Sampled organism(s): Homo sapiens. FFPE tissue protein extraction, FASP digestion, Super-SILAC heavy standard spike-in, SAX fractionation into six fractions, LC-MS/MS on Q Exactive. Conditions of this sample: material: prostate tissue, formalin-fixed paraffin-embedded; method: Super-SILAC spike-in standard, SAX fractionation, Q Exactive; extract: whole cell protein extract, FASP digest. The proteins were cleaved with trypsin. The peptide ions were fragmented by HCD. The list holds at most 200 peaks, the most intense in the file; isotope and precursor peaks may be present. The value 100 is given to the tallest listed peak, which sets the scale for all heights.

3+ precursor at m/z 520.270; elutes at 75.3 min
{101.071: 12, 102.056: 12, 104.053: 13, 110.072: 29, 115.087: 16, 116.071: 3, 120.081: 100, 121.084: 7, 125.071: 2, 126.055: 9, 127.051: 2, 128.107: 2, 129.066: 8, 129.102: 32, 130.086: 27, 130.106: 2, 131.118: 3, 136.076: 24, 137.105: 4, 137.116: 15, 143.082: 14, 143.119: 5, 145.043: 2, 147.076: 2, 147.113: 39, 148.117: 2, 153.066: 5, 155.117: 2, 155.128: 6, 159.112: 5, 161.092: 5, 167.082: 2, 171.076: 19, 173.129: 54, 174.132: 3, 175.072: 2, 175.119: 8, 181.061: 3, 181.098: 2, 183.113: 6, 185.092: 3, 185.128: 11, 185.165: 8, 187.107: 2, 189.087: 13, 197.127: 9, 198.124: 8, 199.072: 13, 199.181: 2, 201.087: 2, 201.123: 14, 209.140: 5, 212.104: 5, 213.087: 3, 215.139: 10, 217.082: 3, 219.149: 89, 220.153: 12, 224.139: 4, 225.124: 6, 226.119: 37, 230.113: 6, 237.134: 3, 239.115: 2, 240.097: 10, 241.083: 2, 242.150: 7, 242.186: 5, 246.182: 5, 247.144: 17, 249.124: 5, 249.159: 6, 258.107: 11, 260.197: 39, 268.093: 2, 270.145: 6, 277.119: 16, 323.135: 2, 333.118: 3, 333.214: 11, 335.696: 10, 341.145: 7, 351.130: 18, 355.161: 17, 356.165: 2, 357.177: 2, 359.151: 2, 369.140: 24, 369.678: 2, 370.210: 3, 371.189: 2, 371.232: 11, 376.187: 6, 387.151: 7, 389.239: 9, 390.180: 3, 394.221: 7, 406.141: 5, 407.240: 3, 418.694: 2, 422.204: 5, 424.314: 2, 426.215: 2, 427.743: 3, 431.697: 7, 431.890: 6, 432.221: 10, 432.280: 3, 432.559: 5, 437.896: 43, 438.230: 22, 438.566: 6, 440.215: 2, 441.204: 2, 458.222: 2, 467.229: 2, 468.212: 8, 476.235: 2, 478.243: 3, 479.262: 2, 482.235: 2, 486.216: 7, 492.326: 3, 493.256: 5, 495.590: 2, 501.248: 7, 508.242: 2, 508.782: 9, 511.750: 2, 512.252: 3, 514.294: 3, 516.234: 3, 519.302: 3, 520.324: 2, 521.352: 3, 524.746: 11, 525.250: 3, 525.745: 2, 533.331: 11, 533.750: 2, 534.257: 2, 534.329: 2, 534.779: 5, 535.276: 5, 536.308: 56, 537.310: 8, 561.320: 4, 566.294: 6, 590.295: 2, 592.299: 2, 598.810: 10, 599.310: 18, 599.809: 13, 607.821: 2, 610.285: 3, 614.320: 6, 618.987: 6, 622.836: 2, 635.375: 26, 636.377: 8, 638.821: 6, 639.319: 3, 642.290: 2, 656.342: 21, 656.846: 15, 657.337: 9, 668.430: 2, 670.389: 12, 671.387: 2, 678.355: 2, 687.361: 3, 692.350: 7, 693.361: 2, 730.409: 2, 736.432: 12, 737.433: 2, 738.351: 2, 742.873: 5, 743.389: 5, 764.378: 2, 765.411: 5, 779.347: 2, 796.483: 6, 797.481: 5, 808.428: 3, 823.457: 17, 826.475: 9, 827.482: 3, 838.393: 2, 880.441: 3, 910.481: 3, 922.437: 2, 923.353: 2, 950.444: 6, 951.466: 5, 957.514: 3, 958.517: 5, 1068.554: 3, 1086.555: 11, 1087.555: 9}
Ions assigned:
| m/z | ion |
|---|---|
| 120.081 | imm F |
| 219.149 | a2 |
| 437.896 | y12+++ |
| 147.113 | y1 |
| 129.102 | y1-H2O |
| 110.072 | imm H |
| 130.086 | y1-NH3 |
| 438.230 | y12+++ M+1 |
| 656.342 | y12++ |
| 599.310 | y11-H2O++ M+1 |
| 247.144 | b2 |
| 355.161 | int(PQE) |
| 656.846 | y12++ M+1 |
| 104.053 | imm M |
| 599.809 | y11-H2O++ M+2 |
| 101.071 | imm Q |
| 102.056 | imm E |
| 220.153 | a2 M+1 |
| 670.389 | y6 |
| 333.214 | y3 |
| 1086.555 | y10 |
| 533.331 | y5 |
| 598.810 | y11-H2O++ |
| 335.696 | y6++ |
| 1087.555 | y10 M+1 |
| 826.475 | y8 |
| 121.084 | imm F M+1 |
| 438.566 | y12+++ M+2 |
| 535.276 | y10-NH3++ |
| 534.779 | y10-H2O++ |
| 246.182 | y2 |
| 958.517 | y9 M+1 |
| 1068.554 | y10-H2O |
| 827.482 | y8 M+1 |
| 957.514 | y9 |
| 432.280 | y4 |
| 356.165 | int(PQE) M+1 |
| 671.387 | y6 M+1 |
| 642.290 | int(PQEMGV) |
| 607.821 | y11++ |
| 148.117 | y1 M+1 |
| 479.262 | y9++ |
| 130.106 | y1-H2O M+1 |
Sequence: FVPQEMGVHTVSVK via the M+1 peak
Estimated confidence: fair, 65%
Competing matches: FVPQ(+0.98)EMGVHTVSVK [speculative, 25%]
Protein: Filamin-B (FLNB, O75369)
Residues: 2157-2170
Species: Homo sapiens